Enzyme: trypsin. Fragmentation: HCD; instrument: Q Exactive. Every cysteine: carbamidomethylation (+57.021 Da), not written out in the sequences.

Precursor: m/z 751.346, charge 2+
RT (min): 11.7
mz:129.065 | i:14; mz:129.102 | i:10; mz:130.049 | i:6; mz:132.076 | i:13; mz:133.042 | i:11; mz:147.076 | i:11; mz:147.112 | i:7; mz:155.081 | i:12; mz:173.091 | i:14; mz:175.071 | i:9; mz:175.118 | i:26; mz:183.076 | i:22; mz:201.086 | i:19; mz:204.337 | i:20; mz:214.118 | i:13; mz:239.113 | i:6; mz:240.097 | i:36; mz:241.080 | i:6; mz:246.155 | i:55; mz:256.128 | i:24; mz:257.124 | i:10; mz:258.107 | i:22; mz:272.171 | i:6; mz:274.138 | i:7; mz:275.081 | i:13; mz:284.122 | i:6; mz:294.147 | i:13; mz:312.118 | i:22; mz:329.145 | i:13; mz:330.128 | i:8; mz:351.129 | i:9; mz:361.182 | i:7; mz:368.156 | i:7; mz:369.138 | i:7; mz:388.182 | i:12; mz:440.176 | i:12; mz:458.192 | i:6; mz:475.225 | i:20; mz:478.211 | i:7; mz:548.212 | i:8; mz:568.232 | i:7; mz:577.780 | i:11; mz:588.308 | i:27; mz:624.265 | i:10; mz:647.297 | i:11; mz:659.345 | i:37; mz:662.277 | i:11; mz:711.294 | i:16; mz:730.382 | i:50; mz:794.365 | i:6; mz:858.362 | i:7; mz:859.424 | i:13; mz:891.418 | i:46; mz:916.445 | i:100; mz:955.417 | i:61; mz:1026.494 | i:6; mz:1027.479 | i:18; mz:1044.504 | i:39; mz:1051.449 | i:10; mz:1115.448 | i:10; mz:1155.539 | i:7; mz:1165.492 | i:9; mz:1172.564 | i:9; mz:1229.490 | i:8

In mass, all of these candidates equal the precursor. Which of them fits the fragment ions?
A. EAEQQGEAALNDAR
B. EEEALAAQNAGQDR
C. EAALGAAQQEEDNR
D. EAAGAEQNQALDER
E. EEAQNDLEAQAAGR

Answer: A

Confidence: 99%
Annotation: 916.445 y9 | 246.155 y2 | 730.382 y7 | 1044.504 y10 | 659.345 y6 | 240.097 internal-EQ-H2O | 588.308 y5 | 175.118 y1 | 183.076 b2-H2O | 258.107 internal-EQ | 312.118 b3-H2O | 475.225 y4 | 201.086 b2 | 173.091 a2 | 329.145 internal-AEQ | 859.424 y8 | 440.176 b4-H2O | 577.780 y11-H2O^2+ | 257.124 internal-QQ | 1172.564 y11 | 330.128 b3 | 1155.539 y11-NH3 | 361.182 y3 | 568.232 b5-H2O | 1026.494 y10-H2O